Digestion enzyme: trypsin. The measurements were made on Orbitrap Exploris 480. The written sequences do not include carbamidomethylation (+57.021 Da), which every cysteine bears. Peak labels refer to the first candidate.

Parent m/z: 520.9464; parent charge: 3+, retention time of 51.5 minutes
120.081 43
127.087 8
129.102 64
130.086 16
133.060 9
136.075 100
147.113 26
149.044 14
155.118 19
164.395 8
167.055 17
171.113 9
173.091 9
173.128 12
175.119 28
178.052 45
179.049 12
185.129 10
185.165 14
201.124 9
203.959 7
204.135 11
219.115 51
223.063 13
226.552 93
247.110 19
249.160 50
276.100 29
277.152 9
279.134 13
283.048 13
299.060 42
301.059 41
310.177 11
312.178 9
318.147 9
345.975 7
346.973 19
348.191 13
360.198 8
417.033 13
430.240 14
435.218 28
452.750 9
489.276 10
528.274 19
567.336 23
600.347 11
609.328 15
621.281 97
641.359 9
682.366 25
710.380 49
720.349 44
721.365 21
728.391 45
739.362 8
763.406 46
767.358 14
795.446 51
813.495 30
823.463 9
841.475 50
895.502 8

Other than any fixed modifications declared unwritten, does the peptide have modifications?
No modification to report.

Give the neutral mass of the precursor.
1559.817 Da, from (m/z − 1.00728) × 3.

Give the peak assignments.
ion	m/z
y1	147.11
y2	204.14
y4	348.19
y5	435.22
y7	621.28
y8	720.35
b4	528.27
b5	641.36
b6	728.39
b7	841.48
y1-H2O	129.10
y1-NH3	130.09
b5-H2O^2	312.18
b6-H2O	710.38
b7-H2O	823.46

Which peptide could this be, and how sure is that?
EREILSLVGESGSGK
ID confidence: 99%
Could also be: none